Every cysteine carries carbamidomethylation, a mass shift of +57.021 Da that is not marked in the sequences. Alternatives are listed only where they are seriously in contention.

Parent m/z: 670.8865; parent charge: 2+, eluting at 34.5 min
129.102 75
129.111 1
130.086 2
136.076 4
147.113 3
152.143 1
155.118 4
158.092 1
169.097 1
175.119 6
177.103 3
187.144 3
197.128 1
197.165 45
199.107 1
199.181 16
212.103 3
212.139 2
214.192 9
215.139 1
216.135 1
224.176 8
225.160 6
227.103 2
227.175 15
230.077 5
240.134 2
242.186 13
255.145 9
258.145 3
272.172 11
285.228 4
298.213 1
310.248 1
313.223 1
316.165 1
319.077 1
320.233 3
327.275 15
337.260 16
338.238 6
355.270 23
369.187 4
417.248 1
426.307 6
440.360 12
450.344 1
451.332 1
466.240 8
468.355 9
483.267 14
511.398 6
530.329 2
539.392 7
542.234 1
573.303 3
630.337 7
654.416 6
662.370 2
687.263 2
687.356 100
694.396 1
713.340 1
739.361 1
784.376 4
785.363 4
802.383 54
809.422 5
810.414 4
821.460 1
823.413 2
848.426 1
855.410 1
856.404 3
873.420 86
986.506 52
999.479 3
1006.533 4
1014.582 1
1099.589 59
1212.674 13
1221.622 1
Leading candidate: KIIIAN(deam)GFPNPR
Match confidence: 99%
Molecular formula: C62H101N17O16; Precursor mass error: -2.1 ppm; Explained intensity: 72%; Bond coverage: 10 of 11; Organism: Homo sapiens; Precursor neutral mass: 1339.758 Da; Order taken from the database: P9-N10
Peak annotations: {"y_1-NH3": 158.092, "y_1": 175.119, "internal II-CO": 199.181, "internal PN": 212.103, "a_2": 214.192, "b_2-H2O": 224.176, "b_2-NH3": 225.160, "internal II": 227.175, "b_2": 242.186, "y_2-NH3": 255.145, "y_2": 272.172, "internal IIA": 298.213, "a_3": 327.275, "b_3-H2O": 337.260, "b_3": 355.270, "y_3-NH3": 369.187, "a_4": 440.360, "b_4-H2O": 450.344, "b_4-NH3": 451.332, "y_4-NH3": 466.240, "b_4": 468.355, "y_4": 483.267, "a_5": 511.398, "b_5": 539.392, "y_5": 630.337, "b_6": 654.416, "precursor-NH3^2": 662.370, "y_6": 687.356, "y_7-NH3": 785.363, "y_7": 802.383, "y_8": 873.420, "y_9": 986.506, "y_10": 1099.589, "y_11": 1212.674}

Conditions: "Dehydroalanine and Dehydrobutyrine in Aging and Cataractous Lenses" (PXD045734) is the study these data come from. Origin (species): Homo sapiens. Proteolytic enzyme: trypsin. Spectra were recorded on Q Exactive using HCD fragmentation.